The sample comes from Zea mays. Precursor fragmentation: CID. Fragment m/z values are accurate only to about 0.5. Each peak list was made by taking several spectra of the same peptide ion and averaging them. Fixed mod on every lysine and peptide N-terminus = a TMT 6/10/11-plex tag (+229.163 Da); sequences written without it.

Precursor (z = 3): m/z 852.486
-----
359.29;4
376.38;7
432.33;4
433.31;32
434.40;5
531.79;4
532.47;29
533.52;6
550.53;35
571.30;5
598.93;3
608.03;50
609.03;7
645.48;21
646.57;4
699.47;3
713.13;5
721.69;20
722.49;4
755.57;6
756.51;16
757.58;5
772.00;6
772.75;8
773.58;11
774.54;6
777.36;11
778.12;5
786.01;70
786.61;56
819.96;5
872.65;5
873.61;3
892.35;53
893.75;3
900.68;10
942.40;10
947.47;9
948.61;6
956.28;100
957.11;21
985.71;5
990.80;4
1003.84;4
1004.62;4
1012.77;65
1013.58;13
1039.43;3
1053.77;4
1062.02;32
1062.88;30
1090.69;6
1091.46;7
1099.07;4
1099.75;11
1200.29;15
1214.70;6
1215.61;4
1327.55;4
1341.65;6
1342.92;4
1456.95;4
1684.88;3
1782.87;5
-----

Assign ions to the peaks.
y1 +K = 376.38, y2 +G = 433.31, y3 +V = 532.47, y4 +L = 645.48, y5 +Q = 773.58, y6 +V = 872.65, y7 +I = 985.71, y11 = 1456.95, y12 2+ +D = 786.61, y17 2+ = 1099.07, b3 +EVL = 571.30, b4 +Q = 699.47, b7 +RED = 1099.75, b7 2+ = 550.53, b8 +D = 1214.70, b8 2+ = 608.03, b10 2+ +LN = 721.69, b11 2+ +E = 786.01, b13 +IV = 1782.87, b13 2+ = 892.35, b14 2+ +Q = 956.28, b15 2+ +L = 1012.77, b16 2+ +V = 1062.02, y5-H2O = 755.57, y5-NH3 = 756.51, b14-H2O 2+ or b14-NH3 2+ = 947.47, y2 iso1 = 434.40, y3 iso1 = 533.52, y4 iso1 = 646.57, y5-NH3 iso1 = 757.58, y5 iso1 = 774.54, y6 iso1 = 873.61, b8 iso1 = 1215.61

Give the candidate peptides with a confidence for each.
EVLQREDDLNEIVQLVGK (high, 99%)

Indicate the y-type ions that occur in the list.
y1, y2, y3, y4, y5, y6, y7, y11, y12 and y17.